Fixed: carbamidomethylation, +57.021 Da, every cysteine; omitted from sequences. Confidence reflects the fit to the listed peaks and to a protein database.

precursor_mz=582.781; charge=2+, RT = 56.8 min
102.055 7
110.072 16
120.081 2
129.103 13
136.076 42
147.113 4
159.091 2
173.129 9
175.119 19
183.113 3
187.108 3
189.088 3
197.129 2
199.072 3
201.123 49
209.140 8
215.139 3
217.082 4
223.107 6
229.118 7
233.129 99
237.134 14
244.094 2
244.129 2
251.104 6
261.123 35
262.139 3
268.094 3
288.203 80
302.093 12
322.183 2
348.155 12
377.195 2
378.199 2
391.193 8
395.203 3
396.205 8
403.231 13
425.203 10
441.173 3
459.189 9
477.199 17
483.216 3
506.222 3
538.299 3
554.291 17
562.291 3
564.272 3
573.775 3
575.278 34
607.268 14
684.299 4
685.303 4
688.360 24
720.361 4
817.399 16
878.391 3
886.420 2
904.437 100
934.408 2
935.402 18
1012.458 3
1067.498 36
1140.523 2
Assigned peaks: 175.119 y1; 288.203 y2; 403.231 y3; 575.278 y5; 688.360 y6; 817.399 y7; 904.437 y8; 1067.498 y9; 261.123 b2; 348.155 b3; 477.199 b4; 886.420 y8-H2O; 459.189 b4-H2O; 233.129 a2; 573.775 p-H2O^2; 189.088 internal SE-CO; 199.072 internal SE-H2O; 217.082 internal SE; 223.107 internal YS-CO; 229.118 internal DL; 251.104 internal YS; 102.055 E immonium; 136.076 Y immonium
Peptide: PYSEIGDDLR (almost certain, 99%)
Modifications: none | Molecular formula: C50H77N13O19 | Calculated mass: 1163.5459 Da | Share of listed intensity explained: 68% | Bond coverage: 8 of 9 | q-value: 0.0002 | Residues whose order the peaks leave open: G6-D7
Probably mixed in: LSDKYQEYITDSER (3+), giving 201.123 b2; 391.193 y3; 506.222 y4; 607.268 y5; 1012.458 y8; 1140.523 y9

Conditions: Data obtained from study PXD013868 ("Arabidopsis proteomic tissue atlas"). The sample was obtained from Arabidopsis thaliana. The sample: strain: Columbia-0; genotype: wild type. The peptides come from proteins digested with trypsin. Fragmentation by HCD; spectra measured on Q Exactive HF.